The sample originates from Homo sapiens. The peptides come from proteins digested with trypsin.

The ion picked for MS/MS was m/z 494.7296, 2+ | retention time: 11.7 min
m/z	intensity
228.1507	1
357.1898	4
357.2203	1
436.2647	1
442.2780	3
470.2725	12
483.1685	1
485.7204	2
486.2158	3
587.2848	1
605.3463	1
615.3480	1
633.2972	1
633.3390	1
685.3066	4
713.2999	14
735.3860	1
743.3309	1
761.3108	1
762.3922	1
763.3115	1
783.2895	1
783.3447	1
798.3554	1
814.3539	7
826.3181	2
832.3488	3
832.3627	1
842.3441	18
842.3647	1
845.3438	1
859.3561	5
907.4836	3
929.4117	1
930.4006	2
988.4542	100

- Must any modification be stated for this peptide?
  Yes, the peptide bears phosphorylation on Y5.

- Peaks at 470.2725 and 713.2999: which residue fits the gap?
  The two peaks differ by 243.0274; this matches tyrosine (Y) with phosphorylation, residue mass 243.0297.

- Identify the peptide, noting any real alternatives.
  RAELY[+79.9663]EK
Confidence: very strong, 99%

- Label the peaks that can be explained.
  761.3108 [y5], 832.3488 [y6], 357.1898 [b3], 470.2725 [b4], 713.2999 [b5], 842.3441 [b6], 442.2780 [a4], 685.3066 [a5], 814.3539 [a6], 485.7204 [p-H2O++], 486.2158 [p-NH3++], 988.4542 [p]

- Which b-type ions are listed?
  b3, b4, b5 and b6.

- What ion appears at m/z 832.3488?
  m/z 832.3488 is assigned as y6, that is, the last 6 residues (AELYEK), charge 1+.

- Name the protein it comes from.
  Tetratricopeptide repeat protein 1 (TTC1, Q99614), residues 195 to 201.